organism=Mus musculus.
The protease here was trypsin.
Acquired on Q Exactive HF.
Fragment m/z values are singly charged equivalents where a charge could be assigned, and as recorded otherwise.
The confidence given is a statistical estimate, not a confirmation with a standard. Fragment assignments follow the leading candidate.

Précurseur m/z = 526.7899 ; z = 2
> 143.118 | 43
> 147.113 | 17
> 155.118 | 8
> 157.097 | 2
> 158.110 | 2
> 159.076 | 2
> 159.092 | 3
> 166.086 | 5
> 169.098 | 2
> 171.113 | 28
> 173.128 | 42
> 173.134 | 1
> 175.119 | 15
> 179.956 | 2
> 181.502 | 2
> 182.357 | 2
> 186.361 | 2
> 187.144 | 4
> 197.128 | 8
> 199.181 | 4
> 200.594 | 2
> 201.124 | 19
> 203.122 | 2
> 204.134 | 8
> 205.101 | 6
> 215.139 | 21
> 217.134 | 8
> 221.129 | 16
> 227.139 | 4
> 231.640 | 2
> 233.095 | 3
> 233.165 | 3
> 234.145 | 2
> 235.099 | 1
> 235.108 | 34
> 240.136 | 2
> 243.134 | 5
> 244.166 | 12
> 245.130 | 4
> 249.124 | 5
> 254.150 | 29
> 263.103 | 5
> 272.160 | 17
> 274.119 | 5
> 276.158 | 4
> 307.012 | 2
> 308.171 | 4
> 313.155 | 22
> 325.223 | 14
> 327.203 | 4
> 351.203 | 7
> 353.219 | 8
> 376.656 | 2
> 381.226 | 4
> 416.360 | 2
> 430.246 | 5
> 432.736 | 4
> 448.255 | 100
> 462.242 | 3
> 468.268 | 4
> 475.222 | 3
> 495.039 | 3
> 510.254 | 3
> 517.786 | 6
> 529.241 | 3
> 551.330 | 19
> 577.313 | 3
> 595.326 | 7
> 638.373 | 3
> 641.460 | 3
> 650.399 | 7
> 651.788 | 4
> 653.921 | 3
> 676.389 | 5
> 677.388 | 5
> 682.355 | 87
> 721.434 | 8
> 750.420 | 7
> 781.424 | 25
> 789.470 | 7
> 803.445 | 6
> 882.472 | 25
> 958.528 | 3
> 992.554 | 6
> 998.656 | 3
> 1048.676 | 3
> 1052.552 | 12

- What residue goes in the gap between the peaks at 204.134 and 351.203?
  The gap is 147.069, which matches phenylalanine (F), residue mass 147.068.

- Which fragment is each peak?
  147.113 -> y1 | 204.134 -> y2 | 351.203 -> y3 | 448.255 -> y4 | 595.326 -> y5 | 682.355 -> y6 | 781.424 -> y7 | 882.472 -> y8 | 171.113 -> b2 | 272.160 -> b3 | 430.246 -> y4-H2O | 432.736 -> y8-H2O^2 | 254.150 -> b3-H2O | 353.219 -> b4-H2O | 143.118 -> a2 | 244.166 -> a3 | 517.786 -> precursor-H2O^2 | 173.128 -> int. TV-CO | 187.144 -> int. LT-CO | 197.128 -> int. LT-H2O | 201.124 -> int. TV | 215.139 -> int. LT | 217.134 -> int. FP-CO | 235.108 -> int. SF | 245.130 -> int. FP

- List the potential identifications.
  GLTVSFPFGK
Match confidence: very strong